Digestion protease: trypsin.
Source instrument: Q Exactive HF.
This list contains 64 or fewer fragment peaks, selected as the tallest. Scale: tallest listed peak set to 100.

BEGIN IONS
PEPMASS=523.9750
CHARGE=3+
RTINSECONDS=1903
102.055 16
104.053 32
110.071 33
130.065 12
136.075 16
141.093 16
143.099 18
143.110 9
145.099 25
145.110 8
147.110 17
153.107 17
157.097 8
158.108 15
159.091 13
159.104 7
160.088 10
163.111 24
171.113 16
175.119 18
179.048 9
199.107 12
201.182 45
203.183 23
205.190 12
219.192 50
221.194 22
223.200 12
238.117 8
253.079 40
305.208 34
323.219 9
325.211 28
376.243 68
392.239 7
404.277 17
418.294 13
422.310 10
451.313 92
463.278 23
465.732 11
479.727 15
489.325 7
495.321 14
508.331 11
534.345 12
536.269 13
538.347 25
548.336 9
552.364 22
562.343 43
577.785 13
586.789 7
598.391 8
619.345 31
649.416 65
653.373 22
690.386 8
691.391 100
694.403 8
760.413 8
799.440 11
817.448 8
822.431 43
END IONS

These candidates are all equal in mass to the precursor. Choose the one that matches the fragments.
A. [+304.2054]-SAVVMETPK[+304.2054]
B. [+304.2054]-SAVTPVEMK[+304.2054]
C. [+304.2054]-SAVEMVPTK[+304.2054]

C, [+304.2054]-SAVEMVPTK[+304.2054]. Matched b and y ion counts: 6 for A, 4 for B and 9 for C.

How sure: 99%
Annotated peaks: {"immonium E": 102.055, "immonium M": 104.053, "intact tag": 305.208, "y3²⁺": 325.211, "b1": 392.239, "y1": 451.313, "b2": 463.278, "a3": 534.345, "y2": 552.364, "b3": 562.343, "y3": 649.416, "b4": 691.391, "b5": 822.431}